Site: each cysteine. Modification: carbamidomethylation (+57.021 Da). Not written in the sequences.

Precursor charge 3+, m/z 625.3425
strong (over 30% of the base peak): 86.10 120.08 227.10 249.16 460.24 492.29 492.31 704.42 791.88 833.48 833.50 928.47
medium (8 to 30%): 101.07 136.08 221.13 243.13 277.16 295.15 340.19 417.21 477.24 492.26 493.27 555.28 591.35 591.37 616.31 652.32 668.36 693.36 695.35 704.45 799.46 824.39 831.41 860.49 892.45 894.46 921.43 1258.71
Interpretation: LYPELPSQLELVPFTK (confidence 90%)
Theoretical neutral mass: 1873.0237 Da; Precursor error: -9.6 ppm; Bond coverage: 6 of 15; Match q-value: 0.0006; Protein's organism: Homo sapiens; Neutral mass: 1873.006 Da
Interpreted peaks: 86.10 is imm(L/I) | 101.07 is imm(Q) | 120.08 is imm(F) | 136.08 is imm(Y) | 249.16 is a2 | 277.16 is b2 | 340.19 is int PEL | 492.29 is y4 | 555.28 is int PSQLE | 591.35 is y5 | 799.46 is y14²⁺ | 833.48 is y7 | 928.47 is b8 | 1258.71 is y11

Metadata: Species: Homo sapiens. Digest: trypsin. The instrument used was TripleTOF 5600.